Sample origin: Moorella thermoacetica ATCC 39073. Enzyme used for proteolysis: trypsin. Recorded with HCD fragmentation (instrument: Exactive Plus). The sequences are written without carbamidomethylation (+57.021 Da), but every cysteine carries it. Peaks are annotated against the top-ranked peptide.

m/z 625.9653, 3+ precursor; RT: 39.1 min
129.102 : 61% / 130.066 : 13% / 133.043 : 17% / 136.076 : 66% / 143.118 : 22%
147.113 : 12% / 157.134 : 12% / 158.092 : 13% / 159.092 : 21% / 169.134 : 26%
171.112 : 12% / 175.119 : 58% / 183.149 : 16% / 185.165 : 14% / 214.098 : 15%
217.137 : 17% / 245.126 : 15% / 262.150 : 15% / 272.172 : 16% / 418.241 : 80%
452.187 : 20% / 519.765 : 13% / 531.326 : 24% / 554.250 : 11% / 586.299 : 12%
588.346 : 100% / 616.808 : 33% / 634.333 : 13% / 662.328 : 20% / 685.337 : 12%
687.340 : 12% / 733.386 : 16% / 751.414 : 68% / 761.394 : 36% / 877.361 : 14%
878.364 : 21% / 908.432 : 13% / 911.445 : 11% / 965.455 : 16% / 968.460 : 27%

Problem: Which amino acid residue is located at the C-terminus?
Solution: Arginine, R.

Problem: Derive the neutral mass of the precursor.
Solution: 1874.874 Da, obtained as 3 × (m/z − 1.00728).

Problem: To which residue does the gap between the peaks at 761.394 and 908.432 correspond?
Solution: A gap of 147.038 fits methionine (M) with oxidation, residue mass 147.035.

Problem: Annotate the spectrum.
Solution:
  588.346 y6
  418.241 y4
  751.414 y7
  136.076 imm(Y)
  175.119 y1
  761.394 b7
  968.460 y9
  531.326 y5
  143.118 int GI-CO
  662.328 b6
  452.187 b4
  133.043 imm(C(cam))
  965.455 b9
  245.126 y2-NH3
  262.150 y2
  908.432 b8
  158.092 a2
  634.333 a6
  171.112 int GI
  911.445 y8

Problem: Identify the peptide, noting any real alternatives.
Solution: GQEHPIVM(ox)GCYGIGVSR, probability 0.99

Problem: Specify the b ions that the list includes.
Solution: b4, b6, b7, b8 and b9.

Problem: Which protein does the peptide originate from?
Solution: Proline--tRNA ligase (proS, Q2RJN1), residues 430 to 446; number of other genes with the same peptide: 1.

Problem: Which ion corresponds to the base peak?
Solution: The peak at m/z 588.346 is y6: the last 6 residues (GIGVSR), charge 1+.

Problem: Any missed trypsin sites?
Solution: None.